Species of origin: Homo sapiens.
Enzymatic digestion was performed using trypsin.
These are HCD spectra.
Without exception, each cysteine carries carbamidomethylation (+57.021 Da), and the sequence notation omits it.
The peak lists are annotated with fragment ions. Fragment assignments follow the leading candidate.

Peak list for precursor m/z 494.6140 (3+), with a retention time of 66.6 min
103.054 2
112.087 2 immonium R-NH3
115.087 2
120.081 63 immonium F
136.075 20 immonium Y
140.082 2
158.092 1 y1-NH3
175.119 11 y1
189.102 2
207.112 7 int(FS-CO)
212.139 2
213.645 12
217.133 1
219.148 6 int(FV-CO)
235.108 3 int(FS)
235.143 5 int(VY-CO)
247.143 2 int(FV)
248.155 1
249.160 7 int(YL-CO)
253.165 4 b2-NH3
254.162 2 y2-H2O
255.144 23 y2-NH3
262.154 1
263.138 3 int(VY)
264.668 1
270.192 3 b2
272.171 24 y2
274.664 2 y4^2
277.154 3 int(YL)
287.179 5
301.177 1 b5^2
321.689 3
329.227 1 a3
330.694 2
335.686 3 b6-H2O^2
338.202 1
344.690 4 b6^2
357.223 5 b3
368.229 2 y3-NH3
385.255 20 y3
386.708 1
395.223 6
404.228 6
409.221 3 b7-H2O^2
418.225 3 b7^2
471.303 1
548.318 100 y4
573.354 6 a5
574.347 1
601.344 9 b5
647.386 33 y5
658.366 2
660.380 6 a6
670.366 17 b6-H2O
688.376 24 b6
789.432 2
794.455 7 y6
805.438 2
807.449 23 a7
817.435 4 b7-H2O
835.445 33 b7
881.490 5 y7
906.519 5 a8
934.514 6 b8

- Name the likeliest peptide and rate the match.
  LRSPFSFVYLPR
Estimated probability: 0.99
Alternative assignments: none